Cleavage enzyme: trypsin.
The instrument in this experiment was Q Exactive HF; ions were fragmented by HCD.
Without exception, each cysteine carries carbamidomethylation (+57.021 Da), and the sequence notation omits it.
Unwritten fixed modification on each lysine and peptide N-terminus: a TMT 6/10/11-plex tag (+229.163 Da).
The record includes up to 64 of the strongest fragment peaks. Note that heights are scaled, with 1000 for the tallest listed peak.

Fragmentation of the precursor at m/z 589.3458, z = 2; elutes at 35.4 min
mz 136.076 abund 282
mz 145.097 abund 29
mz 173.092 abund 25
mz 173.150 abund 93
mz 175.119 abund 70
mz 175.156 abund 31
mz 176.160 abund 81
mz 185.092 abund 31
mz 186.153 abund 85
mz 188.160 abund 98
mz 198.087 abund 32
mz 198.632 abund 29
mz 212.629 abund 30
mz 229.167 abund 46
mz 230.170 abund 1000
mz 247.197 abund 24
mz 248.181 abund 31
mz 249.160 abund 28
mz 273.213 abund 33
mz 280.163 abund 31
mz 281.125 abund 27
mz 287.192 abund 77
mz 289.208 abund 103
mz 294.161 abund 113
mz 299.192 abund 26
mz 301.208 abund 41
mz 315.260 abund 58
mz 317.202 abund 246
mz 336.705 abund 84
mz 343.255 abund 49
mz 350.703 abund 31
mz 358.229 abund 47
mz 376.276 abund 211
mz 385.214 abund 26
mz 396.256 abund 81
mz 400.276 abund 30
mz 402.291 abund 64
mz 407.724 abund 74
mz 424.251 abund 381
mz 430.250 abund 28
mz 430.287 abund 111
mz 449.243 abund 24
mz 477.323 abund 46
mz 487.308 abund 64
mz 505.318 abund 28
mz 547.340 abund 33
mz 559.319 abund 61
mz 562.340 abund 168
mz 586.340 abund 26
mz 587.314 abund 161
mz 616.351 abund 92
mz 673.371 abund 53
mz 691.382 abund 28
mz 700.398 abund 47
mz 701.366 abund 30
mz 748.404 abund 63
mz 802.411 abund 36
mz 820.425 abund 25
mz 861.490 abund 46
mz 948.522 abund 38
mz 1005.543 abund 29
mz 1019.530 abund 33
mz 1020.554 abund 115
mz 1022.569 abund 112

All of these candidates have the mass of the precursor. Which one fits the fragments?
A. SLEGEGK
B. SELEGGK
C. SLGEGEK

Answer: C

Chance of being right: 0.99
Fragment matches: 230.17 (whole tag); 289.21 (a_1); 317.20 (b_1); 376.28 (y_1); 402.29 (a_2); 430.29 (b_2); 487.31 (b_3); 505.32 (y_2); 562.34 (y_3); 616.35 (b_4); 673.37 (b_5); 691.38 (y_4); 748.40 (y_5); 802.41 (b_6); 861.49 (y_6)